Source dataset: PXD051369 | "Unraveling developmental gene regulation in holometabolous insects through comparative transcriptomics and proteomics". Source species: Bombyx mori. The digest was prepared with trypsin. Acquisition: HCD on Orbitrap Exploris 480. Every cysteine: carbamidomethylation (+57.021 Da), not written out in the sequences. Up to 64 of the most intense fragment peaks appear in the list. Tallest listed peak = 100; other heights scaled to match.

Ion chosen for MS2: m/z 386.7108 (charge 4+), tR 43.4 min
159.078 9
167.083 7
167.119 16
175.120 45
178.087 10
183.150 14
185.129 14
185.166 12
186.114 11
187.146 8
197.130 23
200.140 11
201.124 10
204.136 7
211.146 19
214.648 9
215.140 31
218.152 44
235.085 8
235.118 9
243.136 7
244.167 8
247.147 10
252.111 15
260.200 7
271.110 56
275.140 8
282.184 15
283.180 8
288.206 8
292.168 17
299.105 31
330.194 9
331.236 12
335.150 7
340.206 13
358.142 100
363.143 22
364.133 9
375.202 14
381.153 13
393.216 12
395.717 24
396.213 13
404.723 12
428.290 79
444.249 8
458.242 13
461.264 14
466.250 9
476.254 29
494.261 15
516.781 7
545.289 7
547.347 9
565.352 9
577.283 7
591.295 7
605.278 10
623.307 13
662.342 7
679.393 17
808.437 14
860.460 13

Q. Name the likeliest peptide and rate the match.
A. KYTTELENHPLAK (0.99)

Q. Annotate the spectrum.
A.
mz,ion
218.152,y2
331.236,y3
428.290,y4
214.648,y4^2
565.352,y5
283.180,y5^2
679.393,y6
808.437,y7
404.723,y7^2
461.264,y8^2
292.168,b2
393.216,b3
494.261,b4
623.307,b5
200.140,y2-H2O
201.124,y2-NH3
395.717,y7-H2O^2
396.213,y7-NH3^2
516.781,y9-H2O^2
275.140,b2-NH3
375.202,b3-H2O
476.254,b4-H2O
282.184,int PLA
363.143,int ENH-H2O
381.153,int ENH

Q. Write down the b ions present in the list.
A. b2, b3, b4 and b5.